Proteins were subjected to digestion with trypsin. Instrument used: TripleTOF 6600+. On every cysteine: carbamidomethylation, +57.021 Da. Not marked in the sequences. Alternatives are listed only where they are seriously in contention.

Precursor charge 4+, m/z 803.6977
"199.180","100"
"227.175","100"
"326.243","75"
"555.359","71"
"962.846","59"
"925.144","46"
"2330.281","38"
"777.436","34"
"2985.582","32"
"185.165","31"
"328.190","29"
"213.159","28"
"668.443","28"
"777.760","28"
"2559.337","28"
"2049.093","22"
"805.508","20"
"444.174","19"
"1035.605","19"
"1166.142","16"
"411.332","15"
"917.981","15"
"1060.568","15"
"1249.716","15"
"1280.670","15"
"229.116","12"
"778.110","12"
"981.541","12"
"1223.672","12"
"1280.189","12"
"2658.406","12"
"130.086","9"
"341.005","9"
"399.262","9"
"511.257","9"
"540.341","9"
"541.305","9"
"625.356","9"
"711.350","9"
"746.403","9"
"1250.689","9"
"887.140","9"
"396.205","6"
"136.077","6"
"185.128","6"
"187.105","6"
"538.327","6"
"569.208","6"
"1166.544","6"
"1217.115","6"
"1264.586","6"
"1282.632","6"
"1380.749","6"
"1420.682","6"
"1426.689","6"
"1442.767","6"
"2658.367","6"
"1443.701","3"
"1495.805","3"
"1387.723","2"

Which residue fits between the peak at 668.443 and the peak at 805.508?
The gap equals 137.065 and corresponds to histidine (H), which has a residue mass of 137.059.

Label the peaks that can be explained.
555.359 is y5 | 668.443 is y6 +L | 805.508 is y7 +H | 1035.605 is y9 +ET | 625.356 is y11²⁺ +DV | 746.403 is y13²⁺ +IE | 981.541 is y17²⁺ | 2049.093 is y18 +S | 1060.568 is y19²⁺ +A | 2330.281 is y21 +PL | 777.436 is y21³⁺ | 2559.337 is y23 +ND | 1280.189 is y23²⁺ | 2658.406 is y24 +V | 925.144 is y25³⁺ +D | 962.846 is y26³⁺ +I | 2985.582 is y27 +V | 227.175 is b2 +II | 326.243 is b3 +V | 1250.689 is b12 | 538.327 is y5-NH3 | 199.180 is a2 | 185.128 is int(LA) | 185.165 is int(IV-CO) | 213.159 is int(IV) | 229.116 is int(ID) | 444.174 is int(DVND)

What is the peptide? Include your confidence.
IIVIDVNDPLASKLNDIEDVETHLPGLLR
Conf.: firm
Competing matches: -